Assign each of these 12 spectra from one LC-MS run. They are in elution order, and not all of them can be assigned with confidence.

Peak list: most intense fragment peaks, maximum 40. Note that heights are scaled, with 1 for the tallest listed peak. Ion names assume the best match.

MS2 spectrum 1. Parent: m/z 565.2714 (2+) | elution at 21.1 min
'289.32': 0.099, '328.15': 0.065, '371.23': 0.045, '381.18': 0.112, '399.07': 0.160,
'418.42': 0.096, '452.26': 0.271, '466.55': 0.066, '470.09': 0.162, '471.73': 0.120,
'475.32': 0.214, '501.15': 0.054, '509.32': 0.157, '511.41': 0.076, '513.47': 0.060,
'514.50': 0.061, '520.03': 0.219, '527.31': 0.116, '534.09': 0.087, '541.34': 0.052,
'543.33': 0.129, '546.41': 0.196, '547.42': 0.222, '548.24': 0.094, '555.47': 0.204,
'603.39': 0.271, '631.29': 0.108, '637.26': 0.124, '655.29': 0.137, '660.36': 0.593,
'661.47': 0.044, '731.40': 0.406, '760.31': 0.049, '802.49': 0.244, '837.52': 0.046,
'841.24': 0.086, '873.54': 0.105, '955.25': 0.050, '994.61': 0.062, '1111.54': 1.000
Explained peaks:
289.32,y3
418.42,y4
475.32,y5
546.41,y6
603.39,y7
660.36,y8
731.40,y9
802.49,y10
873.54,y11
328.15,b5
527.31,b8
655.29,b10
381.18,b6-H2O
452.26,b7-H2O
509.32,b8-H2O
371.23,a6
661.47,y8+i
Potential peptides: {"GAGAAAAGGAGEGGR": "99%"}
Error: +0.9 ppm; Intensity explained: 49%; Backbone bonds with an ion: 9 of 14; Species: Nephila pilipes

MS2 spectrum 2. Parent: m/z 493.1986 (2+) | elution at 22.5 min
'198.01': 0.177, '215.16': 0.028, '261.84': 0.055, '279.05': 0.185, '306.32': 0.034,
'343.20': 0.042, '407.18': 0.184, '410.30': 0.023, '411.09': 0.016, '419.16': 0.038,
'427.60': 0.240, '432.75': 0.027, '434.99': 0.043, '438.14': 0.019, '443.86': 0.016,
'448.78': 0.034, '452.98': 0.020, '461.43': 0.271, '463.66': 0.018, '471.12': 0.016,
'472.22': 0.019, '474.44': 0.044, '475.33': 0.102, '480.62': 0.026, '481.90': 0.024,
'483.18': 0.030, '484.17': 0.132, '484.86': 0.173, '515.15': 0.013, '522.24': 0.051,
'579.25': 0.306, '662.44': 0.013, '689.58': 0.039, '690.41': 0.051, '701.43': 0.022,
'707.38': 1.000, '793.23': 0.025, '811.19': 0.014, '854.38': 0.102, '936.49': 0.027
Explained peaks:
306.32,y2
522.24,y4
261.84,y4^2
579.25,y5
707.38,y6
854.38,y7
427.60,y7^2
279.05,b2
690.41,y6-NH3
793.23,b7-H2O
407.18,b3 or y3
484.17,prec-H2O^2
Potential peptides: {"MM(+15.99)QGDTMR": "98%"}
Error: -0.1 ppm; Intensity explained: 64%; Backbone bonds with an ion: 5 of 7; Species: Nephila pilipes

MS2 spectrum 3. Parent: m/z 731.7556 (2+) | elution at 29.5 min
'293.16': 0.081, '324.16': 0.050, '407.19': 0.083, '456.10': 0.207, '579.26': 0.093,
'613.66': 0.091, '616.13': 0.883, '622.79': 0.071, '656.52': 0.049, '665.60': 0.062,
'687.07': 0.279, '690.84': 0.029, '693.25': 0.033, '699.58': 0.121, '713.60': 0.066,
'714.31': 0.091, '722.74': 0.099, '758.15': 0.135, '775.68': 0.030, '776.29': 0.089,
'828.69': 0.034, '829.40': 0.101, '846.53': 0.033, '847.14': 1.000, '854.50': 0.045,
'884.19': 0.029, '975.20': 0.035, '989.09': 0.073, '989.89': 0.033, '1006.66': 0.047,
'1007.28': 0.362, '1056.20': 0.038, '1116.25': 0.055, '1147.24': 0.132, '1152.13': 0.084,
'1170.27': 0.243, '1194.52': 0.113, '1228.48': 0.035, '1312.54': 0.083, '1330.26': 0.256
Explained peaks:
293.16,y2
456.10,y3
687.07,y5
847.14,y6
975.20,y7
1147.24,y9
776.29,b7
1007.28,b9
1170.27,b10
1330.26,b11
758.15,b7-H2O
989.09,b9-H2O
616.13,b6 or y4
722.74,prec-H2O^2
Potential peptides: {"VTDN(+0.98)GQC(+57.02)AC(+57.02)YC(+57.02)N": "90%"}
Error: +0.5 ppm; Intensity explained: 71%; Backbone bonds with an ion: 7 of 11; Species: Nephila pilipes

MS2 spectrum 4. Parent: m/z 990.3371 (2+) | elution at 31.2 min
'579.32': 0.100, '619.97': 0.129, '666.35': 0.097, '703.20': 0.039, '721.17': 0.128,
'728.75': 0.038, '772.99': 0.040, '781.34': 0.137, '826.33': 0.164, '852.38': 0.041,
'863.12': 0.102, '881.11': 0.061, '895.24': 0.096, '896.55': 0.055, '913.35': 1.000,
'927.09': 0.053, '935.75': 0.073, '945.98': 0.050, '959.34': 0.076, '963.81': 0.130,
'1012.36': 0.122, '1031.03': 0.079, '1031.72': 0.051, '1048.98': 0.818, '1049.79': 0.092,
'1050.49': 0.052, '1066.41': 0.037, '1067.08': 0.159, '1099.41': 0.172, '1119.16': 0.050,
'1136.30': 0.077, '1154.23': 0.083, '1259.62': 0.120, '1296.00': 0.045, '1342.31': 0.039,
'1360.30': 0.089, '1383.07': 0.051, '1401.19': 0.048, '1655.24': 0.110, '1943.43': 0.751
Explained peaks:
579.32,y5
666.35,y6
826.33,y7
913.35,y8
1012.36,y9
1099.41,y10
1259.62,y11
1360.30,y12
781.34,y14^2
619.97,b5
721.17,b6
881.11,b7
1067.08,b9
1154.23,b10
1401.19,b12
895.24,y8-H2O
1342.31,y12-H2O
728.75,y13-H2O^2
852.38,y15-H2O^2
703.20,b6-H2O
863.12,b7-H2O
1136.30,b10-H2O
Potential peptides: {"C(+39.99)DC(+57.02)SNTC(+57.02)SVSC(+57.02)SGTNC(+57.02)K": "70%", "another sequence or form": "30%"}

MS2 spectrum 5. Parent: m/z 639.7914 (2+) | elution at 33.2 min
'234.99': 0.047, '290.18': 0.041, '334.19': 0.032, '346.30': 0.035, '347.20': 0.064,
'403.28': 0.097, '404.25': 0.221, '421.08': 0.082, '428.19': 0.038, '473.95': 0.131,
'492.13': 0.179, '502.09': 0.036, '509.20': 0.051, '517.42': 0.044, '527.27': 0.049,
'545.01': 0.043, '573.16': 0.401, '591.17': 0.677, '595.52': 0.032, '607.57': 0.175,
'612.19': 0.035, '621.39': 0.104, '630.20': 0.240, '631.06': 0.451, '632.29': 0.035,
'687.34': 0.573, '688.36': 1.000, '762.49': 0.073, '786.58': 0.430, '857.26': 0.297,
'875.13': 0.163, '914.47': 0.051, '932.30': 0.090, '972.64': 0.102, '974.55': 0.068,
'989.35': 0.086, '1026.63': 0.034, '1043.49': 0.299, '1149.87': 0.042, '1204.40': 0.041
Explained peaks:
290.18,y2
347.20,y3
404.25,y4
517.42,y5
688.36,y8
234.99,b2
421.08,b4
492.13,b5
591.17,b6
762.49,b9
875.13,b10
932.30,b11
989.35,b12
1026.63,y12-H2O
403.28,b4-H2O
473.95,b5-H2O
573.16,b6-H2O
630.20,b7-H2O
687.34,b8-H2O
857.26,b10-H2O
914.47,b11-H2O
Potential peptides: {"SM(+15.99)ADAVGGGLGGN(+0.98)R": "45%", "SM(+15.99)ADAVGGGLGGNR(+0.98)": "45%"}
The site of the modification is ambiguous.
Species: Nephila pilipes

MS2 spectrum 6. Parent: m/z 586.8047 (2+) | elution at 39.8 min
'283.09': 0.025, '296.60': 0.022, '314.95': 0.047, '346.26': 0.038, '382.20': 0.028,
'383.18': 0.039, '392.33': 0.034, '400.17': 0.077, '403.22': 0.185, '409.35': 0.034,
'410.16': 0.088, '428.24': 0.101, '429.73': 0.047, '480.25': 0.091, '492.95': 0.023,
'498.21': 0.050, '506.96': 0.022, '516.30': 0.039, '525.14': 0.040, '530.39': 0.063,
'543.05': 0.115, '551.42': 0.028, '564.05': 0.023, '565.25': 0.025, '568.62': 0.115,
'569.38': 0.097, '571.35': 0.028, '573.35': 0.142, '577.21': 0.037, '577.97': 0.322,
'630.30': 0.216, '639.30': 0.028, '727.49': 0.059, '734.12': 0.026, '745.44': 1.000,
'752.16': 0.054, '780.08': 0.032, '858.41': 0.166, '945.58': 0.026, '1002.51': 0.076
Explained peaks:
403.22,y3
516.30,y4
630.30,y5
745.44,y6
530.39,y9^2
428.24,b4
498.21,y4-H2O
410.16,b4-H2O
639.30,b6-H2O
400.17,a4
577.97,prec-H2O^2
Potential peptides: {"ITNVN(+0.98)NLNNR": "98%"}
Error: +0.3 ppm; Intensity explained: 58%; Backbone bonds with an ion: 5 of 9; Species: Nephila pilipes

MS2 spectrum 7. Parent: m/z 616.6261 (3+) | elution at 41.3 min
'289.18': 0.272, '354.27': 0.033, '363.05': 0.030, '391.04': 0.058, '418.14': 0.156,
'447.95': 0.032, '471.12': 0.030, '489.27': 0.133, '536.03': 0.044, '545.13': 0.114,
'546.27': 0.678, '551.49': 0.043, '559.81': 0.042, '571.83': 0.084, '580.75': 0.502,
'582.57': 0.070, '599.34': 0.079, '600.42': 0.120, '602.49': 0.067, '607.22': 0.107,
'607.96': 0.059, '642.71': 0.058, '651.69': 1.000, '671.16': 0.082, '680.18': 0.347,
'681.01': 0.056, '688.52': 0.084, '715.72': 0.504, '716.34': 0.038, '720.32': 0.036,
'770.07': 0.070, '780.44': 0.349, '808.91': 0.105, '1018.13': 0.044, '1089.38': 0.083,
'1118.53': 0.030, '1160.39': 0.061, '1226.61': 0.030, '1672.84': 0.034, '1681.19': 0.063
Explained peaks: nothing assigned
Potential peptides: unknown

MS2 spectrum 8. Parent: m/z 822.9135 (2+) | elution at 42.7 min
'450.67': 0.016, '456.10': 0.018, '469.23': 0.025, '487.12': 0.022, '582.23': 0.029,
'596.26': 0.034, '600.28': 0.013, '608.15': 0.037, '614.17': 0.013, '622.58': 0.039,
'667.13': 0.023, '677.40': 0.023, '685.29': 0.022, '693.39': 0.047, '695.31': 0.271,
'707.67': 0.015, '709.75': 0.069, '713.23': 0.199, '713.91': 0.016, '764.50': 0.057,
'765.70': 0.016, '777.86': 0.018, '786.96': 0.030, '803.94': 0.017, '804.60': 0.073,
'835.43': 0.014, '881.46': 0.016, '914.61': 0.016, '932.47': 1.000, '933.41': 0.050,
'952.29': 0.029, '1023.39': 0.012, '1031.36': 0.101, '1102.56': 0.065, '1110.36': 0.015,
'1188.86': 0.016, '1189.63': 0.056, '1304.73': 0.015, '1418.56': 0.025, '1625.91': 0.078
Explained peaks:
693.39,y7
764.50,y8
932.47,y10
1031.36,y11
1102.56,y12
1189.63,y13
1418.56,y16
709.75,y16^2
713.23,b8
881.46,b10
952.29,b11
596.26,b7-H2O
695.31,b8-H2O
685.29,a8
933.41,y10+i
Potential peptides: {"ILGGN(+0.98)SAVPAAASSDASR": "98%"}
Error: +0.6 ppm; Intensity explained: 77%; Backbone bonds with an ion: 7 of 17; Species: Nephila pilipes

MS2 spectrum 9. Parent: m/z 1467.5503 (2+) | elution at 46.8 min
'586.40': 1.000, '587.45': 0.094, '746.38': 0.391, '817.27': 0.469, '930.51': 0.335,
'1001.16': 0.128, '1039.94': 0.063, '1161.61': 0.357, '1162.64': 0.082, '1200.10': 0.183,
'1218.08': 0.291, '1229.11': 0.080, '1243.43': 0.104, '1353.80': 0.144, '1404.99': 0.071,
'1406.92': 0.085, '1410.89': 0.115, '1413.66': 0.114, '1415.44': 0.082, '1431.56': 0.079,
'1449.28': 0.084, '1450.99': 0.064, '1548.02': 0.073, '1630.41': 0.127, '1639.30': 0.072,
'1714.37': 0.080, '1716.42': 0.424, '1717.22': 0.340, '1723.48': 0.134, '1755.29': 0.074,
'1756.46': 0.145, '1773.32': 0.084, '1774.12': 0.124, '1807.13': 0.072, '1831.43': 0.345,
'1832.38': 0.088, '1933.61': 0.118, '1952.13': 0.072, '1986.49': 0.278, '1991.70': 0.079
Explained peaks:
586.40,y5
746.38,y6
817.27,y7
930.51,y8
1001.16,y9
1161.61,y10
1431.56,y13
1716.42,y18
1831.43,y19
1991.70,y20
1039.94,y21^2
1353.80,y26^2
1410.89,y27^2
1218.08,b10
1773.32,b18
1933.61,b19
1413.66,y13-H2O
1200.10,b10-H2O
1756.46,b18-NH3
1986.49,b20-H2O
1243.43,y24^2 or y11-NH3
587.45,y5+i
1162.64,y10+i
1717.22,y18+i
1832.38,y19+i
Potential peptides: {"NNGYC(+57.02)SC(+57.02)SC(+57.02)N(+0.98)GGGGGGNVC(+57.02)AIAC(+57.02)PPGC(+57.02)R": "98%"}
Error: +1.2 ppm; Intensity explained: 82%; Backbone bonds with an ion: 13 of 27

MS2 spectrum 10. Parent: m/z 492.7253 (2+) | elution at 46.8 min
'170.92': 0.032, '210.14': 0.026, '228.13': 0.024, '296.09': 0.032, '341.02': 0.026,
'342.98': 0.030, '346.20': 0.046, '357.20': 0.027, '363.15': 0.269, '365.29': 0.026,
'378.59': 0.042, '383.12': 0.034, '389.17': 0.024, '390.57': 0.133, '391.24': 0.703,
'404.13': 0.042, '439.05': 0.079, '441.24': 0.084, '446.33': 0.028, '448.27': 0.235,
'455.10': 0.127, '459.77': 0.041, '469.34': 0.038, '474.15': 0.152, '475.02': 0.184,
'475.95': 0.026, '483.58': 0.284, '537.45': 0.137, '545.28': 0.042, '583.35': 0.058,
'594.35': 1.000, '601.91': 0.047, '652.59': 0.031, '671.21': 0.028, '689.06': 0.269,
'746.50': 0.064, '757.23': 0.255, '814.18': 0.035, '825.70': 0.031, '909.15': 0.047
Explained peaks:
296.09,y3
383.12,y4
537.45,y6
594.35,y7
757.23,y8
228.13,b3
391.24,b4
448.27,b5
545.28,b6
689.06,b8
746.50,b9
365.29,y4-H2O
210.14,b3-H2O
671.21,b8-H2O
363.15,a4
483.58,prec-H2O^2
Potential peptides: {"GIGYGPGSGYG": "50%", "GLGYGPGSGYG": "50%"}
I/L variants: identical fragment masses.

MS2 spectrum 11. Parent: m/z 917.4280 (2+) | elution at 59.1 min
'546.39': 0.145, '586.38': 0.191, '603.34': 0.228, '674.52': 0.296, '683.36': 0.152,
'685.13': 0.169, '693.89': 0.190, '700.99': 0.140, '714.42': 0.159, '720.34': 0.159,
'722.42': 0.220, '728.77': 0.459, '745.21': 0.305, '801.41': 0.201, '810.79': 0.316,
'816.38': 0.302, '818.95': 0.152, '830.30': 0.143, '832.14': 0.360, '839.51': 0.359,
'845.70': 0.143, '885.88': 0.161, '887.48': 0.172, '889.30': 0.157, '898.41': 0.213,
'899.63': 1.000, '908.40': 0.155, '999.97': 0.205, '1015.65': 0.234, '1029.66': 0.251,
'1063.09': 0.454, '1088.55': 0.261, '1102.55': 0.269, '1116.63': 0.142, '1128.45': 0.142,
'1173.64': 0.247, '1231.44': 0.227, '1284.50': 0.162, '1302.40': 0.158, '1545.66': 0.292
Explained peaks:
603.34,y7
674.52,y8
745.21,y9
816.38,y10
887.48,y11
1015.65,y13
1102.55,y14
693.89,y18^2
722.42,y19^2
889.30,y22^2
1231.44,b16
1302.40,b17
1545.66,b20
586.38,y7-NH3
714.42,b9-H2O
801.41,b10-H2O
1284.50,b17-H2O
908.40,prec-H2O^2
Potential peptides: {"GIGYGP(+15.99)GGGSGAAAAAAGADGGR": "70%", "another sequence or form": "30%"}

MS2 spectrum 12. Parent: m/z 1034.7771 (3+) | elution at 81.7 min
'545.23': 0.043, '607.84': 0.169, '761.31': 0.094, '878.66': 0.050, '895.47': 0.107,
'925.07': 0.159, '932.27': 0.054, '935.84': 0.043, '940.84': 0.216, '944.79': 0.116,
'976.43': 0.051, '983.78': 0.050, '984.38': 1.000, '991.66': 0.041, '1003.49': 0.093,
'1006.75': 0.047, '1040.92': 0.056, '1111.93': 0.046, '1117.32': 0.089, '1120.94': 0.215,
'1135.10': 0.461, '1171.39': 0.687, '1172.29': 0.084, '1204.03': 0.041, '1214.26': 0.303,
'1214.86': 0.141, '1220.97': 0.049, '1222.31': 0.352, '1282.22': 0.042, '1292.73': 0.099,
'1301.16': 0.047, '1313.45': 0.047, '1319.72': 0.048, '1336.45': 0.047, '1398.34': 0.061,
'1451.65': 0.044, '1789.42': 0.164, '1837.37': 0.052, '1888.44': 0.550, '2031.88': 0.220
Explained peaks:
1003.49,y9
1117.32,y10
1214.26,y11
607.84,y11^2
1313.45,y12
940.84,y16^2
984.38,y17^2
1040.92,y18^2
1120.94,y19^2
1171.39,y20^2
1220.97,y21^2
1336.45,y23^2
761.31,b7
1135.10,b10
1222.31,b11
1789.42,b15
895.47,b15^2
1888.44,b16
944.79,b16^2
1398.34,b25^2
1111.93,y19-H2O^2
935.84,b16-H2O^2
Potential peptides: {"TDDVC(+57.02)AVTC(+57.02)LSPC(+57.02)YFVPNPN(+0.98)GGC(+57.02)PIC(+57.02)K": "75%", "another sequence or form": "25%"}

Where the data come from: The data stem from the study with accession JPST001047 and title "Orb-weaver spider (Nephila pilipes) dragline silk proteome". Organism: Nephila pilipes. Experimental condition: material: dragline silk. The protease here was trypsin. Acquisition instrument: LTQ Orbitrap. MS2 resolution: low (0.5 m/z tolerance).